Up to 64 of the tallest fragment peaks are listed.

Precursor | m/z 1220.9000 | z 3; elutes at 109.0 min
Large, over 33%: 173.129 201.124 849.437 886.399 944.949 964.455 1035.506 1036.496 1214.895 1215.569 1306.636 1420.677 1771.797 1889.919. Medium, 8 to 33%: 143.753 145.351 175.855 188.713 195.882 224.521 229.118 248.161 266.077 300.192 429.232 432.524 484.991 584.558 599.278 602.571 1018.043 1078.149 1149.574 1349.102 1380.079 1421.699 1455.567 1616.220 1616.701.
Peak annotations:
| m/z | ion |
|---|---|
| 1035.51 | y11 |
| 201.12 | b2 |
| 1771.80 | b16 |
| 944.95 | y19++ |
| 1420.68 | y15 |
| 849.44 | y9 |
| 1214.90 | p-NH3+++ |
| 964.46 | y10 |
| 173.13 | a2 |
| 1306.64 | y14 |
| 886.40 | b16++ |
| 1616.22 | y31++ |
| 229.12 | int(VE) |
| 300.19 | b3 |
| 429.23 | b4 |
| 248.16 | y2 |
Interpretation: SLVEPKEDEKGDDVDDPENQNSALADTDASGGLTK as its M+1 isotope, 0.90
Chemical formula: C149H239N41O66 | Matched intensity: 58% | Cleavages seen: 10 of 34 | From protein: A-kinase anchor protein 12 (AKAP12, Q02952) | Taxon: Homo sapiens | Precursor neutral mass: 3659.678 Da (M+1 peak)

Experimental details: organism=Homo sapiens. Sample details: strain: HEK293T; material: cells; method: Q Exactive, data-dependent MS/MS. Digestion: trypsin. Fragmentation used: HCD.